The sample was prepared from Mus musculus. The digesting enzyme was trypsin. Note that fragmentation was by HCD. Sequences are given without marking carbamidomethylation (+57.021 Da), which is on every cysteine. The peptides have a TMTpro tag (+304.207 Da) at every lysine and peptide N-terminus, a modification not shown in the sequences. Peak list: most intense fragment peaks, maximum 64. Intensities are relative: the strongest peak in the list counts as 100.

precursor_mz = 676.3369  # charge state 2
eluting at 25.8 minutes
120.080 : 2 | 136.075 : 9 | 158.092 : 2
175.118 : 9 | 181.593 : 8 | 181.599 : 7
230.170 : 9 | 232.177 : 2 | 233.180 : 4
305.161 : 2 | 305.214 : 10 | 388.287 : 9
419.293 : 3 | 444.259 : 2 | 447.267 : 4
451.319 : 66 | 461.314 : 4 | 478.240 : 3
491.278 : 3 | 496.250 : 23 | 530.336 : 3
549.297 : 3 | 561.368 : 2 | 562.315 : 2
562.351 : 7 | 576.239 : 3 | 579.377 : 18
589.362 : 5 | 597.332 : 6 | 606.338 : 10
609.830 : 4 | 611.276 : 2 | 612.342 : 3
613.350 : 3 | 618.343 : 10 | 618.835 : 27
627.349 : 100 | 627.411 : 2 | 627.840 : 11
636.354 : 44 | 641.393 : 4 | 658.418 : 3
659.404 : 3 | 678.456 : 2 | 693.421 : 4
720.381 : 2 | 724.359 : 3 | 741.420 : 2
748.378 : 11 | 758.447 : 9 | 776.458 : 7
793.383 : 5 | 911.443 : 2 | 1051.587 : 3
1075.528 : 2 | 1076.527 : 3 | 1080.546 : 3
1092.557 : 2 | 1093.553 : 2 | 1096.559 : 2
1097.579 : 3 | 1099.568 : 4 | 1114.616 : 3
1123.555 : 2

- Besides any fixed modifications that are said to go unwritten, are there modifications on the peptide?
  Yes; phosphorylation on S2.

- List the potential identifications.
  RS[+79.9663]IDSSFR 0.99

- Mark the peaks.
  627.349  parent-H3PO4²⁺
496.250  y4
305.214  tag ion
758.447  b4-H3PO4
175.118  y1
793.383  y7-H3PO4
461.314  b1
530.336  b2-H3PO4
478.240  y4-H2O
724.359  y6
305.161  y2-NH3
120.080  imm(F)
611.276  y5
158.092  y1-NH3

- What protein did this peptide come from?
  Heat shock 70 kDa protein 12B (Hspa12b, Q9CZJ2), residues 275 to 282.

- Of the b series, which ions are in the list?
  b1.

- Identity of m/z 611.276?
  The signal at m/z 611.276 is annotated y5: the last 5 residues (DSSFR), charge 1+.

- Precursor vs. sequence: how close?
  Calculated m/z 676.3382 implies an error of -1.9 ppm.